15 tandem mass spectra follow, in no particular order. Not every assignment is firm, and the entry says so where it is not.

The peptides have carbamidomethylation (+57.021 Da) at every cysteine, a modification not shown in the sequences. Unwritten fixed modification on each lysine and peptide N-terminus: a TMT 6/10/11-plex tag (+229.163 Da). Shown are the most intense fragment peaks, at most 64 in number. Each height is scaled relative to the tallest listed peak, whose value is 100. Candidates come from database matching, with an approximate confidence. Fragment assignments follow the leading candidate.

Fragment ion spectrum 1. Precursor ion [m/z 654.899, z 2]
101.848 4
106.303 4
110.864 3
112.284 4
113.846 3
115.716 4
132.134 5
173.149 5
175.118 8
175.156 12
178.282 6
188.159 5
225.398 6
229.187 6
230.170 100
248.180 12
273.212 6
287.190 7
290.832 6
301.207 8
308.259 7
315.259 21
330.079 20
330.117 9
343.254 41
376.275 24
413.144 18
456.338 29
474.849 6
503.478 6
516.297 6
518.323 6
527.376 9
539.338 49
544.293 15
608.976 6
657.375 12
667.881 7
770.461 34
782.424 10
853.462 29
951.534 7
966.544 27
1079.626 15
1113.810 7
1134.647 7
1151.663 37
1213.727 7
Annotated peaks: 376.275 = y1, 539.338 = y2, 782.424 = y4, 853.462 = y5, 966.544 = y6, 343.254 = b1, 456.338 = b2, 527.376 = b3, 770.461 = b5, 315.259 = a1, 230.170 = cleaved tag
Likeliest peptide: LIAQDYK (45%) or LLAQDYK (45%)

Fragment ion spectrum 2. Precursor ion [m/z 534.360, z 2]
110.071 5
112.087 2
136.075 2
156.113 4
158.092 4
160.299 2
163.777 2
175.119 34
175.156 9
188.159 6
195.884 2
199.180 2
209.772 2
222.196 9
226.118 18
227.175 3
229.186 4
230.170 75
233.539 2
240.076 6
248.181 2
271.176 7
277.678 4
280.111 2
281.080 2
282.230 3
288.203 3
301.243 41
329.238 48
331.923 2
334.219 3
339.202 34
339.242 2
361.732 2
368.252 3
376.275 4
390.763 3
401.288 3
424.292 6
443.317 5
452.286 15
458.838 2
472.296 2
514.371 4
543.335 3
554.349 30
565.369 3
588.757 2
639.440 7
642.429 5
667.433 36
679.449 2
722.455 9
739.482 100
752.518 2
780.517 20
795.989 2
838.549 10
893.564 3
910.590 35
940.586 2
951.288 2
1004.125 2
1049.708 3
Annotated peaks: 175.119 = y1, 288.203 = y2, 401.288 = y3, 514.371 = y4, 642.429 = y5, 739.482 = y6, 329.238 = b1, 554.349 = b3, 667.433 = b4, 780.517 = b5, 158.092 = y1-NH3, 271.176 = y2-NH3, 722.455 = y6-NH3, 361.732 = y6-NH3(2+), 301.243 = a1, 639.440 = a4, 752.518 = a5, 199.180 = int(LI-CO), 226.118 = int(PQ), 227.175 = int(LI), 339.202 = int(PQL), 452.286 = int(PQLI), 565.369 = int(PQLIL), 112.087 = R-NH3 immonium, 230.170 = cleaved tag
Likeliest peptide: VPQLILR (99%)

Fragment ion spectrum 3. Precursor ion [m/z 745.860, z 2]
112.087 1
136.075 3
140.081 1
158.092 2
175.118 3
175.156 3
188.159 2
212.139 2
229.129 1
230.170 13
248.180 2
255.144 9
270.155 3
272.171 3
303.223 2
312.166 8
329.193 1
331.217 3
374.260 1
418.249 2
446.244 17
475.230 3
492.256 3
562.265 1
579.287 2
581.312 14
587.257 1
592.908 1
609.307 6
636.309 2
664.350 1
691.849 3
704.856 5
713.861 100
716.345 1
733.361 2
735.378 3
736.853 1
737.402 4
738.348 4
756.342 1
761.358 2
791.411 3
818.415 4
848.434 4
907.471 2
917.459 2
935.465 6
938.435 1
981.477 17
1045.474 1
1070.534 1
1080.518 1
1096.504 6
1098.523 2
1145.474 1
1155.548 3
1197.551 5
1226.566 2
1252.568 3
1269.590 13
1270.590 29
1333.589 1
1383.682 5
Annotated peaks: 175.118 = y1, 272.171 = y2, 329.193 = y3, 492.256 = y4, 579.287 = y5, 636.309 = y6, 735.378 = y7, 1045.474 = y9, 331.217 = b1, 446.244 = b2, 609.307 = b3, 756.342 = b4, 158.092 = y1-NH3, 255.144 = y2-NH3, 312.166 = y3-NH3, 475.230 = y4-NH3, 562.265 = y5-NH3, 818.415 = y8-CH4SO, 981.477 = y9-CH4SO, 1096.504 = y10-CH4SO, 791.411 = b5-CH4SO, 848.434 = b6-CH4SO, 935.465 = b7-CH4SO, 1098.523 = b8-CH4SO, 1155.548 = b9-CH4SO, 303.223 = a1, 418.249 = a2, 581.312 = a3, 713.861 = precursor-CH4SO(2+), 736.853 = precursor-H2O(2+), 112.087 = R-NH3 immonium, 136.075 = Y immonium, 230.170 = cleaved tag
Likeliest peptide: TDYM[Oxidation]VGSYGPR (99%)

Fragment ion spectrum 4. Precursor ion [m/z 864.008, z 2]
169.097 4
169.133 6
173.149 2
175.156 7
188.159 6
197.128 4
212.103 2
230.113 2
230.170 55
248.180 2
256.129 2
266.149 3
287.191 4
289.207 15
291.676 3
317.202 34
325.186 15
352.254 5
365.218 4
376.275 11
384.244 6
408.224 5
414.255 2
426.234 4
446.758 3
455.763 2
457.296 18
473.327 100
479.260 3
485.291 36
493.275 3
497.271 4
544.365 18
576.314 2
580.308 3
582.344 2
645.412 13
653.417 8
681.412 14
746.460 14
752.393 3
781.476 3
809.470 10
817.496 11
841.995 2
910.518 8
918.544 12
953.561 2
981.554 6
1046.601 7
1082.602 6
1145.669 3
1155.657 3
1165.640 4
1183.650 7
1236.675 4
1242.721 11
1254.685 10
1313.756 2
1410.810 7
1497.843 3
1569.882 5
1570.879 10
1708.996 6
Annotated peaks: 376.275 = y1, 473.327 = y2, 544.365 = y3, 645.412 = y4, 746.460 = y5, 817.496 = y6, 918.544 = y7, 1046.601 = y8, 1145.669 = y9, 1242.721 = y10, 1313.756 = y11, 1410.810 = y12, 317.202 = b1, 414.255 = b2, 485.291 = b3, 582.344 = b4, 681.412 = b5, 809.470 = b6, 910.518 = b7, 981.554 = b8, 1082.602 = b9, 1183.650 = b10, 1254.685 = b11, 1165.640 = b10-H2O, 1236.675 = b11-H2O, 289.207 = a1, 457.296 = a3, 653.417 = a5, 781.476 = a6, 953.561 = a8, 1155.657 = a10, 169.097 = int(PA), 169.133 = int(PV-CO), 197.128 = int(PV), 212.103 = int(QT-H2O), 230.113 = int(QT), 266.149 = int(PAP), 325.186 = int(PVQ), 365.218 = int(PAPV), 426.234 = int(PVQT), 493.275 = int(PAPVQ), 497.271 = int(PVQTA), 230.170 = cleaved tag
Likeliest peptide: SPAPVQTATTAPK (99%)

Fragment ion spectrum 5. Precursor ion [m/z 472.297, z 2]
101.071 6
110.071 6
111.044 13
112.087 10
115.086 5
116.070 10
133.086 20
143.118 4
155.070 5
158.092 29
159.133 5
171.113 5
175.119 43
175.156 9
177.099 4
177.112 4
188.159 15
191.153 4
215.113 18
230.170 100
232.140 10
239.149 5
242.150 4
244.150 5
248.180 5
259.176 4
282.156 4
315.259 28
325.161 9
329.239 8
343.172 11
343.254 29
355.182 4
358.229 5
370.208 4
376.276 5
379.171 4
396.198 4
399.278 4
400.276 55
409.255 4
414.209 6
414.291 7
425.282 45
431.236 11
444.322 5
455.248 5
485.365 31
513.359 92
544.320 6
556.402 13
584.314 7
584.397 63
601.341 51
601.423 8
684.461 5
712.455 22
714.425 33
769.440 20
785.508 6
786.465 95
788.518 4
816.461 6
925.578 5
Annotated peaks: 175.119 = y1, 232.140 = y2, 431.236 = y4, 544.320 = y5, 601.341 = y6, 343.254 = b1, 400.276 = b2, 513.359 = b3, 584.397 = b4, 712.455 = b5, 158.092 = y1-NH3, 215.113 = y2-NH3, 343.172 = y3-NH3, 414.209 = y4-NH3, 584.314 = y6-NH3, 315.259 = a1, 485.365 = a3, 556.402 = a4, 684.461 = a5, 143.118 = int(GL-CO), 171.113 = int(GL), 242.150 = int(GLA), 370.208 = int(GLAQ), 101.071 = Q immonium, 112.087 = R-NH3 immonium, 230.170 = cleaved tag
Likeliest peptide: LGLAQGR (98%)

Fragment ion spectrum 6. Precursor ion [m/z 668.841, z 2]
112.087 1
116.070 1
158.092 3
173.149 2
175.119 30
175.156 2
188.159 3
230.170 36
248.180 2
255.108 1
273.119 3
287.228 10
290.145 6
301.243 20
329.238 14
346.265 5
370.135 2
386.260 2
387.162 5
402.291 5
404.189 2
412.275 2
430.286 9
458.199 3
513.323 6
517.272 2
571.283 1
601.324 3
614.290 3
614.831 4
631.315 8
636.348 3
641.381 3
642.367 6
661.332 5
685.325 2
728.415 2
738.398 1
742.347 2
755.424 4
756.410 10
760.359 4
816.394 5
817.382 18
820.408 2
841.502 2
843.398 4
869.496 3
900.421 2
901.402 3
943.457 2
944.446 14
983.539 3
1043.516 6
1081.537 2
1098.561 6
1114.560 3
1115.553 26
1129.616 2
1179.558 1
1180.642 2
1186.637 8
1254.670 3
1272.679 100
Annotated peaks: -
Likeliest peptide: no confident match

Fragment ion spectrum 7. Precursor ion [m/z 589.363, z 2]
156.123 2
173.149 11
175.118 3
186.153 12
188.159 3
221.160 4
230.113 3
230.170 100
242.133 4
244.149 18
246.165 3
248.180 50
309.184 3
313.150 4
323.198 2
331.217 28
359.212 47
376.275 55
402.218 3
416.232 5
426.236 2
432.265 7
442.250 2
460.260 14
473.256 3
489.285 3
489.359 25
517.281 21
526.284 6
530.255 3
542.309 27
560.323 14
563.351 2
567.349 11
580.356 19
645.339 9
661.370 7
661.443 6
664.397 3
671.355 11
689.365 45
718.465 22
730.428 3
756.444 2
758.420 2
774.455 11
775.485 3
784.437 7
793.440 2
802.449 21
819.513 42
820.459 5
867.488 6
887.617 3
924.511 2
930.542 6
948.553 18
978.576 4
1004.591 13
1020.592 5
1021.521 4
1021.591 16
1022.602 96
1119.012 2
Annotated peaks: 376.275 = y1, 489.359 = y2, 661.443 = y4, 718.465 = y5, 819.513 = y6, 359.212 = b1, 460.260 = b2, 517.281 = b3, 689.365 = b5, 802.449 = b6, 442.250 = b2-H2O, 671.355 = b5-H2O, 784.437 = b6-H2O, 331.217 = a1, 432.265 = a2, 489.285 = a3, 661.370 = a5, 774.455 = a6, 580.356 = precursor-H2O(2+), 230.113 = int(TGA), 230.170 = cleaved tag
Likeliest peptide: ETGATIK (55%)

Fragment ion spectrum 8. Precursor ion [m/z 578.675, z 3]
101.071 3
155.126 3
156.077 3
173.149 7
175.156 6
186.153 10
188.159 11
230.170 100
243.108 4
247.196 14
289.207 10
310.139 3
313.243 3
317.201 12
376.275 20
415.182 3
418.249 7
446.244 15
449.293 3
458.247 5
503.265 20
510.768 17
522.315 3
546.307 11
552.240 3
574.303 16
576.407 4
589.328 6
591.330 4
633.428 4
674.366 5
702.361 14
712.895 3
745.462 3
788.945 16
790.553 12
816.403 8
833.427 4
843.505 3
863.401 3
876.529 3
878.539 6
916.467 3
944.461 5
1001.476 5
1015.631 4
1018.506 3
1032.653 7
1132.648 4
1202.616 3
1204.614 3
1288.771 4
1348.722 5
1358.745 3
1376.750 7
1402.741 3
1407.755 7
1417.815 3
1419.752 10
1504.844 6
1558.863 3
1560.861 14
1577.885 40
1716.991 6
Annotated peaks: 376.275 = y1, 790.553 = y3, 1032.653 = y5, 574.303 = b4, 702.361 = b5, 816.403 = b6, 944.461 = b7, 1001.476 = b8, 1358.745 = b9, 1015.631 = y5-NH3, 546.307 = a4, 674.366 = a5, 916.467 = a7, 101.071 = Q immonium, 230.170 = cleaved tag
Likeliest peptide: GEGTQNQGKK (80%)

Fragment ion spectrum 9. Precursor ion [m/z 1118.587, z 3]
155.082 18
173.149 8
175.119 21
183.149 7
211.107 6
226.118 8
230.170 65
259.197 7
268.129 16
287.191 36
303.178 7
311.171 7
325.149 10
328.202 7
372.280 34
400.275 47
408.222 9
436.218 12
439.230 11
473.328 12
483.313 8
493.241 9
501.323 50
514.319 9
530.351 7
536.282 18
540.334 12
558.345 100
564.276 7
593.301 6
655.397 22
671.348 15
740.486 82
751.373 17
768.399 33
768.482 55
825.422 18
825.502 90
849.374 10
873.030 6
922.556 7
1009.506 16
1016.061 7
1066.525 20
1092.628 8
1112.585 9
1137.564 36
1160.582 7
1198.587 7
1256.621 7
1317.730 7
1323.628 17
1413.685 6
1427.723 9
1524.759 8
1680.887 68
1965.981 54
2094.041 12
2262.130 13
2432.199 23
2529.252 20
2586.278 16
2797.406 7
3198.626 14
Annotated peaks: -
Likeliest peptide: not identified

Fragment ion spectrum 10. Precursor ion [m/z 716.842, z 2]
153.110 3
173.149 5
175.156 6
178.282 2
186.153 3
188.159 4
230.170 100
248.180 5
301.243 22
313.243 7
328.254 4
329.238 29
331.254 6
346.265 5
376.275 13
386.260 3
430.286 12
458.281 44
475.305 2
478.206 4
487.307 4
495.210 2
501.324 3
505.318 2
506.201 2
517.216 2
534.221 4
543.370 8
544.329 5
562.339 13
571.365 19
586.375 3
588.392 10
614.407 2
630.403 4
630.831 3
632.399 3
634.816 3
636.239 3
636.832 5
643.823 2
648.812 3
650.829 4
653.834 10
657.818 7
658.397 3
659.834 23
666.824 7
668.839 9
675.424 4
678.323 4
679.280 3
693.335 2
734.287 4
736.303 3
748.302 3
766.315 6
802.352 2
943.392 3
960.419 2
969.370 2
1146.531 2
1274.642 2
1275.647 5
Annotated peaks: -
Likeliest peptide: no reliable match

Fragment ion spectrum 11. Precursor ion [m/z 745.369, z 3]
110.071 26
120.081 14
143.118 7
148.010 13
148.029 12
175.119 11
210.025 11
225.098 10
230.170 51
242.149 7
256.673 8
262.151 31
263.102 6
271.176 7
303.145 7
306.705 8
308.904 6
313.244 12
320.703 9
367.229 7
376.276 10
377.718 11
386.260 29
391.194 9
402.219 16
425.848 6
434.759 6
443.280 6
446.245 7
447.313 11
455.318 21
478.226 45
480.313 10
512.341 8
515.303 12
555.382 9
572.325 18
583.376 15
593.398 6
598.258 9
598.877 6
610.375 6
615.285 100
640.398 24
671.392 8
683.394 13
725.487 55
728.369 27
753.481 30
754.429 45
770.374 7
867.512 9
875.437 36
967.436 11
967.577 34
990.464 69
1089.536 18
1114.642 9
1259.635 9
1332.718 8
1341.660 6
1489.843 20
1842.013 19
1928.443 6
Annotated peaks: -
Likeliest peptide: none found

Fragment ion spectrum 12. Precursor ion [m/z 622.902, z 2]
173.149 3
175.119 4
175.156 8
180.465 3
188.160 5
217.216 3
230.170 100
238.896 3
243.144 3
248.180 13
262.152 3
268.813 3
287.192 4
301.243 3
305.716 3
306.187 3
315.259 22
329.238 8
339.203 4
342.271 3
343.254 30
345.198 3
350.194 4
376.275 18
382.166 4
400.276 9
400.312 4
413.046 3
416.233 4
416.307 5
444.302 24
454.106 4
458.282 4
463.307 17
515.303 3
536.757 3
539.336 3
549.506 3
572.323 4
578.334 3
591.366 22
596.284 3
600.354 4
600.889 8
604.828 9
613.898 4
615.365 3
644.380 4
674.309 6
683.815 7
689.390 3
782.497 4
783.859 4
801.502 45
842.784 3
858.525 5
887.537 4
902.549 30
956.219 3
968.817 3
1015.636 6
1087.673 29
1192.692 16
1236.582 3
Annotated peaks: 376.275 = y1, 463.307 = y2, 591.366 = y3, 801.502 = y5, 902.549 = y6, 343.254 = b1, 444.302 = b2, 782.497 = b5, 315.259 = a1, 416.307 = a2, 613.898 = precursor-H2O(2+), 339.203 = int(PIQ), 230.170 = cleaved tag
Likeliest peptide: ITPIQSK (45%)

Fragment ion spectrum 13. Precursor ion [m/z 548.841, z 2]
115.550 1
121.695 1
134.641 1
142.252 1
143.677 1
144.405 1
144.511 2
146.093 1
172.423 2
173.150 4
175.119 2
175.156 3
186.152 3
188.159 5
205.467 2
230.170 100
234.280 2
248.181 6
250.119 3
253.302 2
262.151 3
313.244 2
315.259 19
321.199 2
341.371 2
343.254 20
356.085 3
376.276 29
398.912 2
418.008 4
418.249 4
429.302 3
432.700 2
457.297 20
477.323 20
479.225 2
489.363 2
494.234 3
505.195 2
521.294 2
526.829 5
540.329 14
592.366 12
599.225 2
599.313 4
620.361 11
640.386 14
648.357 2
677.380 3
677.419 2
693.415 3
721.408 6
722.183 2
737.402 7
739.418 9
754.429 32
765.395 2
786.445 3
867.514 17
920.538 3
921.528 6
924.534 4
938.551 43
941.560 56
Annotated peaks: -
Likeliest peptide: no confident match

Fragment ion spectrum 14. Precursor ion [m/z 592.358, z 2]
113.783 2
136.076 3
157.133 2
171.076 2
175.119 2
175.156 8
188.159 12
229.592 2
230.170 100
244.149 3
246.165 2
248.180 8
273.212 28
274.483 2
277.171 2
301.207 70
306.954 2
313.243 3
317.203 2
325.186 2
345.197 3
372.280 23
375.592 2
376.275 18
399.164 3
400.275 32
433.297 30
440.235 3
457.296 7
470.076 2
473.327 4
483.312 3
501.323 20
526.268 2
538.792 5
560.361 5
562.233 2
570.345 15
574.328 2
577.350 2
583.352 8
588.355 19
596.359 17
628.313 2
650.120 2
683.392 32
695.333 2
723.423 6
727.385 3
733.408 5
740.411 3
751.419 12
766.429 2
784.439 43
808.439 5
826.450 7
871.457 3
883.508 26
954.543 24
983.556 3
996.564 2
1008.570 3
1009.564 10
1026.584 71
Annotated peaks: -
Likeliest peptide: unidentified

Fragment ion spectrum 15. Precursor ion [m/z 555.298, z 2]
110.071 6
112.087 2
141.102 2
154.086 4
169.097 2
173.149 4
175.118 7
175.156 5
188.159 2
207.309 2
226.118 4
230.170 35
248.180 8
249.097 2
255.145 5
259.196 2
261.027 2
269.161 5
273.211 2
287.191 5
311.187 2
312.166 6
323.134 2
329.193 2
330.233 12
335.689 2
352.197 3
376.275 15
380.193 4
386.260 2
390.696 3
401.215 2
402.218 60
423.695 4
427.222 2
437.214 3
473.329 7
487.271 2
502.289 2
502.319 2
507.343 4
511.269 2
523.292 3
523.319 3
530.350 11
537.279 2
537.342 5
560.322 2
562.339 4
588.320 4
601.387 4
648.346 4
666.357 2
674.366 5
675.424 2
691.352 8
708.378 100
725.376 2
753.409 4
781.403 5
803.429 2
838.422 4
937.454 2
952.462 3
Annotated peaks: 175.118 = y1, 329.193 = y3, 708.378 = y7, 287.191 = b1, 402.218 = b2, 781.403 = b6, 838.422 = b7, 255.145 = y2-NH3, 312.166 = y3-NH3, 537.279 = y5-NH3, 691.352 = y7-NH3, 259.196 = a1, 753.409 = a6, 226.118 = int(PQ), 380.193 = int(PGPQ), 437.214 = int(PGPQG), 112.087 = R-NH3 immonium, 230.170 = cleaved tag
Likeliest peptide: GDPGPQGPR (40%)

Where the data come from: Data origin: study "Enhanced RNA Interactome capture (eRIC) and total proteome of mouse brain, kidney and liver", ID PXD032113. The sample under study is from Mus musculus. Ex vivo enhanced RNA interactome capture (eRIC) was used to define the RNA-bound proteomes of mouse brain, kidney and liver, comparing UV-crosslinked organ cryosections with non-crosslinked controls and with the total proteome input. The digesting enzyme was trypsin. Acquisition instrument: Orbitrap Fusion Lumos.